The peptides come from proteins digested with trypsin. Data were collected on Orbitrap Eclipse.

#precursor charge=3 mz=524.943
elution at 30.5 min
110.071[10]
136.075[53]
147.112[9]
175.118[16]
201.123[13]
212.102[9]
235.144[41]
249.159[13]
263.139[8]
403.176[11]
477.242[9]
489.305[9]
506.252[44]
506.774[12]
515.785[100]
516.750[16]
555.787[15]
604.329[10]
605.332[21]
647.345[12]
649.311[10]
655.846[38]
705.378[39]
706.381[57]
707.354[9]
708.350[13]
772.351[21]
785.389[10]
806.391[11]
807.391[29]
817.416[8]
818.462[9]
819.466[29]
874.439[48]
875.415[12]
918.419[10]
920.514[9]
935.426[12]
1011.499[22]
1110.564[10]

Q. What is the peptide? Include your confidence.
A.
1) YVTVVHGGLNQTER | secure, 99%

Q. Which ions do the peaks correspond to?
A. 110.07: imm(H); 136.08: imm(Y); 175.12: y1; 201.12: int. VT; 235.14: a2; 263.14: b2; 506.25: y9^2+; 555.79: y10^2+; 655.85: y12^2+; 705.38: y13^2+; 817.42: y7; 874.44: y8; 1011.50: y9; 1110.56: y10

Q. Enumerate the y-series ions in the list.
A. y1, y7, y8, y9, y10, y12 and y13.